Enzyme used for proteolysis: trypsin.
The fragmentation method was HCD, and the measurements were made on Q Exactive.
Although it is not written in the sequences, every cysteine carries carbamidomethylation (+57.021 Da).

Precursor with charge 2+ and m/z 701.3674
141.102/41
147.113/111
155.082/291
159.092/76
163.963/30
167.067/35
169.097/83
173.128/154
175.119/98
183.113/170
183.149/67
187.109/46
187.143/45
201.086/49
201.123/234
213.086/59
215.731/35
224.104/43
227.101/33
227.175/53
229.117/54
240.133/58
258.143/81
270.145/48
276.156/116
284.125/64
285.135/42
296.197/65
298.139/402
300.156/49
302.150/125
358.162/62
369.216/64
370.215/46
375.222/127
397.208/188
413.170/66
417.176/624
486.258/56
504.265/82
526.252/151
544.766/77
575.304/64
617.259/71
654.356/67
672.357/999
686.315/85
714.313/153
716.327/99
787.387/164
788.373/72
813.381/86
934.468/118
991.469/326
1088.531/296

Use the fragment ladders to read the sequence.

From precursor m/z 701.3674 and charge 2+, the neutral mass comes to 1400.720 Da.

y ladder as read from the C-terminus, with water plus a proton (19.018) as the base:
y1 147.113: +128.095 = K
y2 276.156: +129.043 = E
y3 375.222: +99.066 = V
y4 504.265: +129.043 = E
y5 575.304: +71.039 = A
y6 672.357: +97.053 = P
y7 787.387: +115.030 = D
y8 934.468: +147.081 = F
y10 1088.531: +154.063 = possibly G + P
From the last y ion to the whole peptide (MH+): 313.20 = a gap (residues unknown)

That gives [313.20][154.063]FDPAEVEK; these steps do not settle the rest.

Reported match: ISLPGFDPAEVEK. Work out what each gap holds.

ISL weighs 313.200, for the gap of 313.20.
PG weighs 154.074, for the gap of 154.063.
Calculated mass 1400.719 Da; observed 1400.720 Da.

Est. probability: 99%
Marked peaks:
int. PA-CO 141.102
y1 147.113
int. PG 155.082
int. PA 169.097
a2 173.128
b2-H2O 183.113
int. AE 201.086
b2 201.123
int. DP 213.086
int. EV 229.117
y2-H2O 258.143
y2 276.156
int. DPA 284.125
b3-H2O 296.197
int. PAE 298.139
int. AEV 300.156
int. PGF 302.150
int. EVE 358.162
y3 375.222
int. PAEV 397.208
int. DPAE 413.170
int. PGFD 417.176
y4-H2O 486.258
y4 504.265
int. PAEVE 526.252
y10++ 544.766
y5 575.304
y6-H2O 654.356
y6 672.357
y7 787.387
y8 934.468
y9 991.469
y10 1088.531